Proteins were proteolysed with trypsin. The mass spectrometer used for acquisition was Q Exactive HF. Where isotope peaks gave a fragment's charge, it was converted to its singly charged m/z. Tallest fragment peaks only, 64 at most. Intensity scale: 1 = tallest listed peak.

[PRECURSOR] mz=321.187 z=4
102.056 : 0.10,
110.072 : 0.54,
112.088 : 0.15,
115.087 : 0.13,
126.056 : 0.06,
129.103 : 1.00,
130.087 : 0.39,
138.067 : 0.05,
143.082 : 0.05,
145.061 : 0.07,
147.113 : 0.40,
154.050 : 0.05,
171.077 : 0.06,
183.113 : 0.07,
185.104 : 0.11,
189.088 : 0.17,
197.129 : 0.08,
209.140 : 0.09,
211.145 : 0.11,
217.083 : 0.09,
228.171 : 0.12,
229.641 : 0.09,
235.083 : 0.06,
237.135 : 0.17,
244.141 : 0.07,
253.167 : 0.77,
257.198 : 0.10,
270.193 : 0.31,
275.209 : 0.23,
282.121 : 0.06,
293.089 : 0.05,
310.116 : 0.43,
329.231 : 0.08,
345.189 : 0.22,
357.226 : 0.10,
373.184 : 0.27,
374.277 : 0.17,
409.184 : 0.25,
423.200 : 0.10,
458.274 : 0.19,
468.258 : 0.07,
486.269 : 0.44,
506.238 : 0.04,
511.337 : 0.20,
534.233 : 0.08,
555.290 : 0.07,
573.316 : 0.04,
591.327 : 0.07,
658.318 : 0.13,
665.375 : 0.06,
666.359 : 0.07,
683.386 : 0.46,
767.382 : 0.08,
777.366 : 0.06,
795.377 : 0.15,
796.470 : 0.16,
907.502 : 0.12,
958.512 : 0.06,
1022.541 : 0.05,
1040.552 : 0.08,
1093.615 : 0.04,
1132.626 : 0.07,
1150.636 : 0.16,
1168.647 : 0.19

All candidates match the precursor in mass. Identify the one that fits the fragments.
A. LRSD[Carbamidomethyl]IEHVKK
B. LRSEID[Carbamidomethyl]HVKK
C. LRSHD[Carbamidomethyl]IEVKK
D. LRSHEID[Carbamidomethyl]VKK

Best fit: B
Count of matched b and y ions: 7 for A, 10 for B, 6 for C and 6 for D.

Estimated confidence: high
Explained peaks:
129.103  y1-H2O
253.167  b2-NH3
110.072  imm H
683.386  y5
486.269  b4
310.116  internal D[Carbamidomethyl]H
147.113  y1
130.087  y1-NH3
270.193  b2
373.184  internal RSE
409.184  internal D[Carbamidomethyl]HV
275.209  y2
511.337  y4
458.274  a4
1168.647  y9
237.135  internal HV
374.277  y3
189.088  internal SE-CO
796.470  y6
1150.636  y9-H2O
112.088  imm R-NH3
228.171  internal VK
907.502  y7-H2O
357.226  b3
102.056  imm E
257.198  y2-H2O
423.200  internal ID[Carbamidomethyl]H
209.140  internal HV-CO
217.083  internal SE
329.231  a3
666.359  y5-NH3
468.258  b4-H2O
244.141  internal RS
282.121  internal D[Carbamidomethyl]H-CO
665.375  y5-H2O